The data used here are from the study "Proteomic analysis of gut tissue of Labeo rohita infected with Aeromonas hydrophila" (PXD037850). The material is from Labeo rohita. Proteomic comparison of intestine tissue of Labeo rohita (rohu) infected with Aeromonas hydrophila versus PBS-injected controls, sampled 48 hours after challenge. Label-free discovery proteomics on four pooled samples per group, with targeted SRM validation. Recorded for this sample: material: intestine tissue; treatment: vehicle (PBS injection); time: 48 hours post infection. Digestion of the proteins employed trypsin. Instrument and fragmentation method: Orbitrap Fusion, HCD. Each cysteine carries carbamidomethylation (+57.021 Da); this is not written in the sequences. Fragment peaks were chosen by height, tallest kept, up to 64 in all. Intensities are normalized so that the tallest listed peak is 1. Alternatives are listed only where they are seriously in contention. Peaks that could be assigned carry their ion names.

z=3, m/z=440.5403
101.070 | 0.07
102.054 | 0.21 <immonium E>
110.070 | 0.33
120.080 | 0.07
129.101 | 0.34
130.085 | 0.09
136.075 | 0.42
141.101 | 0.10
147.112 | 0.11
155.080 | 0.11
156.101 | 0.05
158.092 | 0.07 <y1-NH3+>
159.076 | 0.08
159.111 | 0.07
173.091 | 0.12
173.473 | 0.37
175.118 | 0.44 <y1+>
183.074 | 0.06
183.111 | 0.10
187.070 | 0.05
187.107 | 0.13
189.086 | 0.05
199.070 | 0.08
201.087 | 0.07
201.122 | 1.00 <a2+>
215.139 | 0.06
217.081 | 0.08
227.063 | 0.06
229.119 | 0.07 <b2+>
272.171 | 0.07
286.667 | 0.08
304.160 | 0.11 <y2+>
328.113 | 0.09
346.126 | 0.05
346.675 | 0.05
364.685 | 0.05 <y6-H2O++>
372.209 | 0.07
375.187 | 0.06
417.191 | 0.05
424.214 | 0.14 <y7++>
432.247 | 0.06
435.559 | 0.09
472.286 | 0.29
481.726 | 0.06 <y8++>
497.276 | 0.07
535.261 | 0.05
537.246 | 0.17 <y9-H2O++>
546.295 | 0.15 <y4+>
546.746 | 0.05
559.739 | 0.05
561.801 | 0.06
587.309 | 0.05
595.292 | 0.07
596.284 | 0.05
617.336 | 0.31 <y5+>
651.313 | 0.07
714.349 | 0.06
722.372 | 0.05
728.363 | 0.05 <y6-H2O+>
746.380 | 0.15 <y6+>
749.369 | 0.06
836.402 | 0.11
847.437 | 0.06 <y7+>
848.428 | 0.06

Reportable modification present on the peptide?
None to report.

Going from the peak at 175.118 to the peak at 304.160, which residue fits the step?
The interval measures 129.042 and matches glutamate (E), residue mass 129.043.

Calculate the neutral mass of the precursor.
It comes to 1318.599 Da, via (m/z − 1.00728) × 3.

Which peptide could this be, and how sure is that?
#1 DLEDTEANKER (99%)

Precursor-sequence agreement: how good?
Computed m/z 440.5406, giving -0.8 ppm error.